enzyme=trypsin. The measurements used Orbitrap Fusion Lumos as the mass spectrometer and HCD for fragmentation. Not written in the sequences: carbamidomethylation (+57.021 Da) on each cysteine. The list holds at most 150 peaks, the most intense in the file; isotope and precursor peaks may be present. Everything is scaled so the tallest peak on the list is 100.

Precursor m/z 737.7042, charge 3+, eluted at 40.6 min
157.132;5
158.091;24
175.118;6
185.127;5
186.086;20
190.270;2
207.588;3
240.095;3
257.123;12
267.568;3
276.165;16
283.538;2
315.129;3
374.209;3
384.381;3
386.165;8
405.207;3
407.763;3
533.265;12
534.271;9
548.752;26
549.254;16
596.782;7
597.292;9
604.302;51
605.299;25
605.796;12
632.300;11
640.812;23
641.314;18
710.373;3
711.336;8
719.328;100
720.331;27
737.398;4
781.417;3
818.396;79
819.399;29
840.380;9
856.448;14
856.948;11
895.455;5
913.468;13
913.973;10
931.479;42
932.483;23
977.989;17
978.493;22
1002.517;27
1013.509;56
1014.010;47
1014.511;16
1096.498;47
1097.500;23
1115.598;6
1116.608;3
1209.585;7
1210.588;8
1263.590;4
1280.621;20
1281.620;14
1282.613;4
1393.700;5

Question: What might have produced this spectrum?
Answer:
1) NAAENPRDLDIALVDAQETR (99%)

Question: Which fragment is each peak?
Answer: 175.12 (y1); 276.17 (y2); 405.21 (y3); 533.27 (y4); 604.30 (y5); 719.33 (y6); 818.40 (y7); 931.48 (y8); 1002.52 (y9); 1115.60 (y10); 856.45 (y15++); 913.47 (y16++); 977.99 (y17++); 1013.51 (y18++); 186.09 (b2); 257.12 (b3); 386.17 (b4); 1096.50 (b10); 548.75 (b10++); 1209.59 (b11); 1280.62 (b12); 640.81 (b12++); 1393.70 (b13); 240.10 (b3-NH3); 596.78 (b11-NH3++); 1263.59 (b12-NH3); 632.30 (b12-NH3++); 158.09 (a2); 157.13 (int(IA-CO)); 185.13 (int(IA)); 315.13 (int(AEN)); 597.29 (int(PRDLD)); 549.25 (b10++ iso1); 641.31 (b12++ iso1); 720.33 (y6 iso1); 819.40 (y7 iso1); 856.95 (y15++ iso1); 913.97 (y16++ iso1); 932.48 (y8 iso1); 978.49 (y17++ iso1); 1014.01 (y18++ iso1); 1014.51 (y18++ iso2); 1097.50 (b10 iso1); 1116.61 (y10 iso1); 1210.59 (b11 iso1); 1281.62 (b12 iso1); 1282.61 (b12 iso2)

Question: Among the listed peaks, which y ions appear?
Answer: y1, y2, y3, y4, y5, y6, y7, y8, y9, y10, y15, y16, y17 and y18.

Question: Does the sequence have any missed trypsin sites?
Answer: 1 in total, after R7.

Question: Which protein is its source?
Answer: DNA topoisomerase 1 (topA, A0R5D9), residues 145 to 164.